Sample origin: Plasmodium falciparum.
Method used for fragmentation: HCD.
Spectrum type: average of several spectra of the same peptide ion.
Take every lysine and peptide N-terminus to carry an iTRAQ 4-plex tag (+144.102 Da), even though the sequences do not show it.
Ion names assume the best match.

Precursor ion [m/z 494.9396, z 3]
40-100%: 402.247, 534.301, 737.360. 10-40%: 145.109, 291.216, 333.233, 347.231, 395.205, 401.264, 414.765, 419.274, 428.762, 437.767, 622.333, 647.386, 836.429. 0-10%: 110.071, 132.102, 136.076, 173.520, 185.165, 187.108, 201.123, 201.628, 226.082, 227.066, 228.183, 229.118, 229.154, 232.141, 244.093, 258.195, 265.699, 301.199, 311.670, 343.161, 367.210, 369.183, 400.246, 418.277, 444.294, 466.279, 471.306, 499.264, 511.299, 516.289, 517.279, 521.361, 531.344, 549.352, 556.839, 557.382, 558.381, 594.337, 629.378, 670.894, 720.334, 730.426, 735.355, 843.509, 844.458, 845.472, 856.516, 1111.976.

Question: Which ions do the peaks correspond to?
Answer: b5 at 737.360; y3 at 534.301; y2-NH3 at 402.247; y1 at 291.216; y2 at 419.274; y4 at 647.386; b2 at 395.205; b4 at 622.333; b6 at 836.429; y2-H2O at 401.264; tag ion at 145.109; a3 at 466.279; int(QD) at 244.093; imm. Y at 136.076; b5-NH3 at 720.334; b1 at 232.141; y3-H2O at 516.289; a2 at 367.210; int(ID) at 229.118; y4-H2O at 629.378; y6-NH3 at 844.458; a4 at 594.337; y2-NH3++ at 201.628; int(ID-CO) at 201.123; y3-NH3 at 517.279; int(VQD) at 343.161

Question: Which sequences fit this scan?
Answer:
1. SYVQDVIDQK	high

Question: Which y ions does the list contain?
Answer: y1, y2, y3 and y4.

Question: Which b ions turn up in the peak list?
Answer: b1, b2, b4, b5 and b6.

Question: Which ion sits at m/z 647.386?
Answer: m/z 647.386 represents y4, namely the last 4 residues (IDQK), charge 1+.